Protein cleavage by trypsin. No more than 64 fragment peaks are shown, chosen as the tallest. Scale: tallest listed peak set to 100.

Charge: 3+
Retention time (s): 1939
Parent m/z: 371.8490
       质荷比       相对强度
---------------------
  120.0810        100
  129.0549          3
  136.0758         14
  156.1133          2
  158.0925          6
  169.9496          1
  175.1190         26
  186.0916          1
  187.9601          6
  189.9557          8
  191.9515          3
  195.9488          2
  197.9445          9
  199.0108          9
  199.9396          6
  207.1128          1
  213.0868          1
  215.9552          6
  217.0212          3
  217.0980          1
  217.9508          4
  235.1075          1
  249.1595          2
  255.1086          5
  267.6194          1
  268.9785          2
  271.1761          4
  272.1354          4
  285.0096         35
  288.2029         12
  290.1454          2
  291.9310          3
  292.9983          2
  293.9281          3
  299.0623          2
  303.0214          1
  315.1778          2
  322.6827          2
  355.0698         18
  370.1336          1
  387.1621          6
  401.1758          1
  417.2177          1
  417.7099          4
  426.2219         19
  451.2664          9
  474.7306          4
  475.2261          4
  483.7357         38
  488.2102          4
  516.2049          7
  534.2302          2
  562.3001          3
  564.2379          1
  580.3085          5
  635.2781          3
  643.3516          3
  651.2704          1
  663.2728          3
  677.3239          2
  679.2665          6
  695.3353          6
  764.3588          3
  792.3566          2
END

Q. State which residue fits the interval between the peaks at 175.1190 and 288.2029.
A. Gap: 113.0839 | Match: leucine or isoleucine (L/I) | Residue mass: 113.0841

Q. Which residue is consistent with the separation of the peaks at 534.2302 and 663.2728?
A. The gap is 129.0426, which matches glutamate (E), residue mass 129.0426.

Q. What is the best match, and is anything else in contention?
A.
#1 FDRDEYIR, 99%

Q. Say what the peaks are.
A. 120.0810 -> imm(F), 136.0758 -> imm(Y), 158.0925 -> y1-NH3, 175.1190 -> y1, 235.1075 -> a2, 267.6194 -> b4++, 271.1761 -> y2-NH3, 272.1354 -> internal DR, 288.2029 -> y2, 387.1621 -> internal DRD, 401.1758 -> internal RDE, 417.2177 -> y6-H2O++, 417.7099 -> y6-NH3++, 426.2219 -> y6++, 451.2664 -> y3, 474.7306 -> y7-H2O++, 475.2261 -> y7-NH3++, 483.7357 -> y7++, 516.2049 -> internal DRDE, 534.2302 -> b4, 562.3001 -> y4-H2O, 564.2379 -> internal RDEY, 580.3085 -> y4, 635.2781 -> a5, 663.2728 -> b5, 677.3239 -> y5-H2O, 695.3353 -> y5

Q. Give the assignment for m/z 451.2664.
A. m/z 451.2664 is labelled y3, which refers to the last 3 residues (YIR), charge 1+.

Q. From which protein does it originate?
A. 60S ribosomal protein L10-B (PTSG_03139, F2U4C4, Salpingoeca rosetta), residues 176 to 183.

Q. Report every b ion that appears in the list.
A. b4 and b5.